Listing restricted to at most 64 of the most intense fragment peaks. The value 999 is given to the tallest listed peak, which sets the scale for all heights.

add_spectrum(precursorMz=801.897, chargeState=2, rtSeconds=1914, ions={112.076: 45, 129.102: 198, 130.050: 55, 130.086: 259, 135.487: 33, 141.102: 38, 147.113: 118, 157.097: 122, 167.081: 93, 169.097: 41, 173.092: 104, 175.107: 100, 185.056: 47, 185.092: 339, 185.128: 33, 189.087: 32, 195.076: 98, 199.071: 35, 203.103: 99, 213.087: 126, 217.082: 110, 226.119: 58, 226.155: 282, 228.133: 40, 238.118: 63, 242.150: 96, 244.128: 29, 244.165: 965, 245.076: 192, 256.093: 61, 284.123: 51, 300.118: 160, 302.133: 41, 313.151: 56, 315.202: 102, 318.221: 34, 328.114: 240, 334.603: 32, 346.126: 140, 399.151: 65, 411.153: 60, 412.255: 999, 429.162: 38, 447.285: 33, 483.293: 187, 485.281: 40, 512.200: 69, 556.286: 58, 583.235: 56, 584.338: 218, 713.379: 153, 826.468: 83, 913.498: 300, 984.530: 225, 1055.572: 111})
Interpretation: TTDETAASLETAPAPK [possible, 50%] / TTDETAASIETAPAPK [possible, 50%]
Peak annotations (best match): 129.102 y1-H2O | 130.086 y1-NH3 | 141.102 int AP-CO | 147.113 y1 | 169.097 int AP | 173.092 int TA | 175.107 a2 | 185.092 b2-H2O | 189.087 int TD-CO | 199.071 int TD-H2O | 203.103 b2 | 217.082 int TD | 226.119 int TAA-H2O | 226.155 y2-H2O | 244.128 int TAA | 244.165 y2 | 245.076 int DE | 284.123 int ETA-H2O | 300.118 b3-H2O | 302.133 int ETA | 315.202 y3 | 328.114 int TDE-H2O | 346.126 int TDE | 412.255 y4 | 429.162 b4-H2O | 483.293 y5 | 584.338 y6 | 713.379 y7 | 826.468 y8 | 913.498 y9 | 984.530 y10 | 1055.572 y11

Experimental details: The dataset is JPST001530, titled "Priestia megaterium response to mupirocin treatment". This one is from Priestia megaterium NBRC 15308 = ATCC 14581. Sample conditions: strain: NBRC 15308 (ATCC 14581). Cleavage enzyme: trypsin. The mass spectrometer used for acquisition was Q Exactive.